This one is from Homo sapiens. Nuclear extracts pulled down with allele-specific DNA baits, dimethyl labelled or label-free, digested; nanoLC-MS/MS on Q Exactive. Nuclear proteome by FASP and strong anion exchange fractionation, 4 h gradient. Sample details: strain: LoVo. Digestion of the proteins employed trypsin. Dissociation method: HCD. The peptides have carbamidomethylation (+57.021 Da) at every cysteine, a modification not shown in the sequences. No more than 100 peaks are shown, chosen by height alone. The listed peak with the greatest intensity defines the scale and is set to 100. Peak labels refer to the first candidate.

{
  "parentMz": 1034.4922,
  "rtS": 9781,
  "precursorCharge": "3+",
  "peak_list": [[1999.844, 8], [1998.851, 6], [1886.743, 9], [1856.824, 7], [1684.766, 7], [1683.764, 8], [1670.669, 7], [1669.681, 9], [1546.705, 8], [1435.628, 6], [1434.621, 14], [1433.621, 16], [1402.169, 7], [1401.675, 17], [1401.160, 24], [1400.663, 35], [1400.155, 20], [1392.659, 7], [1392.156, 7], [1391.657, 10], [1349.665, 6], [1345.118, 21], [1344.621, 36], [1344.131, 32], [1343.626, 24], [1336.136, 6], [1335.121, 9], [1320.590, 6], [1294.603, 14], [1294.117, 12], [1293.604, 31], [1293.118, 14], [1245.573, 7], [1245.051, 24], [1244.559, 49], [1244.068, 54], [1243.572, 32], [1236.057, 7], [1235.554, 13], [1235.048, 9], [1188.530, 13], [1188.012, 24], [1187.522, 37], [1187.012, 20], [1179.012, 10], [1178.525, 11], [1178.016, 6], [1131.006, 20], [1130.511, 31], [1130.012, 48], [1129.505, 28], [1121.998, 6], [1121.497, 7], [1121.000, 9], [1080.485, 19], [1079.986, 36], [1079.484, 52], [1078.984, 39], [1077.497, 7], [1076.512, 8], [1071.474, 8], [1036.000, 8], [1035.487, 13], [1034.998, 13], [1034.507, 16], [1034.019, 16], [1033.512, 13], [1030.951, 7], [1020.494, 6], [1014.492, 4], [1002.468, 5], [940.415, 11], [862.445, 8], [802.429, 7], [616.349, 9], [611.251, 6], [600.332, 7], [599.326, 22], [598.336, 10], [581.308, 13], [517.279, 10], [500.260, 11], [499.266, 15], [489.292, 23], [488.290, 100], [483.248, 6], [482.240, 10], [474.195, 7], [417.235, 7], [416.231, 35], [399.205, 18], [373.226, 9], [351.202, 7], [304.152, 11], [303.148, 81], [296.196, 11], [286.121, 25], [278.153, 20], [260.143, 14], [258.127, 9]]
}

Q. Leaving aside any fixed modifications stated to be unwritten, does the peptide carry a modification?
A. Yes, carbamylation on the N-terminus.

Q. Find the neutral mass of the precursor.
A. Taking the proton mass 1.00728 off the m/z and then multiplying by 3 gives 3100.455 Da.

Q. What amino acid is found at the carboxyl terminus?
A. K = lysine.

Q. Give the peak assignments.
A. y2 +MK 278.153 | y4 +PI 488.290 | y6 +WQ 802.429 | y8 +NC 1076.512 | y11 +NNE 1433.621 | y12 +I 1546.705 | y13 +H 1683.764 | y18^2 1078.984 | y19^2 +T 1129.505 | y20^2 +D 1187.012 | y22^2 +VI 1293.118 | y23^2 +T 1343.626 | y24^2 +L 1400.155 | b2 +[+43.0058]-MK 303.148 | b3 +L 416.231 | b4 +T 517.279 | b5 +V 616.349 | b21^2 1243.572 | y2-18 260.143 | y3-18 373.226 | y9-18 1187.522 | y19-17^2 1121.000 | y20-18^2 1178.016 | y20-17^2 1178.525 | y23-17^2 1335.121 | y24-17^2 1391.657 | b2-17 286.121 | b3-17 399.205 | b4-18 499.266 | b4-17 500.260 | b5-18 598.336 | b5-17 599.326 | b21-17^2 1235.048 | internal-PGFGD 474.195 | b2+i 304.152 | b3+i 417.235 | y4+i 489.292 | b5-17+i 600.332 | y18^2+i 1079.484 | y18^2+2i 1079.986 | y18^2+3i 1080.485 | y19-17^2+i 1121.497 | y19-17^2+2i 1121.998 | y19^2+i 1130.012 | y19^2+2i 1130.511 | y19^2+3i 1131.006 | y9-18+i 1188.530 | b21-17^2+i 1235.554 | b21-17^2+2i 1236.057 | b21^2+i 1244.068 | y23^2+i 1344.131 | y24-17^2+i 1392.156 | y24-17^2+2i 1392.659 | y24^2+i 1400.663 | y24^2+2i 1401.160 | y11+i 1434.621 | y11+2i 1435.628 | y13+i 1684.766

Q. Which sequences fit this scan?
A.
#1 [+43.0058]-MKLTVIDTPGFGDHINNENCWQPIMK	95%

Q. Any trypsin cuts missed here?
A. 1, namely after K2.

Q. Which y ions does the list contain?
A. y2, y4, y6, y8, y11, y12, y13, y18, y19, y20, y22, y23 and y24.

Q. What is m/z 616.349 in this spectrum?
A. The ion at m/z 616.349 is b5, corresponding to the first 5 residues (MKLTV), charge 1+.